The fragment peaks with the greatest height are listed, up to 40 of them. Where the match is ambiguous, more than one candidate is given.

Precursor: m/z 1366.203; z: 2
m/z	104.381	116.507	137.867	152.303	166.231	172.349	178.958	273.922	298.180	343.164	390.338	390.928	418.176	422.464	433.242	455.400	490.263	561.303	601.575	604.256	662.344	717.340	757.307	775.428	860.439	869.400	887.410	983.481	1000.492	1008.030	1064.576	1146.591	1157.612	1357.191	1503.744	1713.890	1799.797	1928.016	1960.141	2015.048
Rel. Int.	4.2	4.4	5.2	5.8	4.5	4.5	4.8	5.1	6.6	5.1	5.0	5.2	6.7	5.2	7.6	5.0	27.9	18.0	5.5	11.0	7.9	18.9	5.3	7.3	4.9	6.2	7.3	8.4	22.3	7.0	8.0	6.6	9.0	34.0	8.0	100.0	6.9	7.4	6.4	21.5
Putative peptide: SMAQWLSTLPIHNFSATALTAGGTGAK (fairly high)
Mods: none
Calculated monoisotopic mass: 2730.3799 Da
Cleavages seen: 11 of 26
From protein: Pseudouridylate synthase 1 homolog (PUS1, Q9Y606)
Location: 386-412
Protein's organism: Homo sapiens
Residues the ladder does not order: S1-Q4, T8-L9, P10-I11, H12-A18, G23-K27
Peak assignments: 433.24 y5, 490.26 y6, 561.30 y7, 662.34 y8, 775.43 y9, 1503.74 y16, 1713.89 y18, 1928.02 y20, 2015.05 y21, 1008.03 y21²⁺, 1064.58 y22²⁺, 1157.61 y23²⁺, 418.18 b4, 604.26 b5, 717.34 b6, 887.41 b8-H2O, 1000.49 b9-H2O, 1357.19 precursor-H2O²⁺

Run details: The analysed material came from Homo sapiens. Sample conditions: material: cells; strain: 143B.TK- and its rho0 derivative (mixed); method: SILAC labelling, Q Exactive; silac mix: rho0 cells versus parental 143B.TK- cells. Proteolytic enzyme: trypsin. How were the ions fragmented? By HCD.